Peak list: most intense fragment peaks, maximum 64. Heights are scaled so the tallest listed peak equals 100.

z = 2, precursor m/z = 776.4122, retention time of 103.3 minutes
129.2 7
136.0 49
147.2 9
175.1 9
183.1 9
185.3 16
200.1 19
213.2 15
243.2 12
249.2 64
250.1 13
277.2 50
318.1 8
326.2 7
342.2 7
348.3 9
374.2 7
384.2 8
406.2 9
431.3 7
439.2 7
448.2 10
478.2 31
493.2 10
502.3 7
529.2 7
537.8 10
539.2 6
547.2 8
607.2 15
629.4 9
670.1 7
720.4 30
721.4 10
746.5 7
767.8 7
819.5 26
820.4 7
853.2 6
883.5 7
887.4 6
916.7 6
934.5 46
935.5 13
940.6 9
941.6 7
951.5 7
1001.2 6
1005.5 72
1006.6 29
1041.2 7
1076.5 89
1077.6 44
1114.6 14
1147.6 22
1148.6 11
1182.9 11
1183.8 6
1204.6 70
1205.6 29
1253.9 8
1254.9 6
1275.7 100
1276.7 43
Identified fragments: 175.1 is y1 +R, 478.2 is y4 +FGV, 607.2 is y5 +E, 720.4 is y6 +I, 819.5 is y7 +V, 934.5 is y8 +D, 1005.5 is y9 +A, 1076.5 is y10 +A, 1147.6 is y11 +A, 1204.6 is y12 +G, 1275.7 is y13 +A, 277.2 is b2 +YL, 348.3 is b3 +A, 547.2 is b6 +GAA, 629.4 is y13-H2O²⁺, 529.2 is b6-H2O, 249.2 is a2, 448.2 is a5, 721.4 is y6 M+1, 820.4 is y7 M+1, 935.5 is y8 M+1, 1006.6 is y9 M+1, 1077.6 is y10 M+1, 1148.6 is y11 M+1, 1205.6 is y12 M+1, 1276.7 is y13 M+1
Leading candidate: YLAGAAADVIEFGVR
How sure: firm
Also possible: -
Formula: C71H110N18O21; Mass error: +0.4 ppm; Share of listed intensity explained: 70%; Bond coverage: 11 of 14; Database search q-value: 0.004; Precursor neutral mass: 1550.810 Da; Order taken from the database: Y1-L2, F12-V14

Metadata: The sample analysed here came from Danio rerio. The sample: material: extracellular vesicles. The peptides come from proteins digested with trypsin. Instrument used: LTQ Orbitrap. Fragmentation used: HCD. The fragment scans are low resolution (about ±0.5 m/z).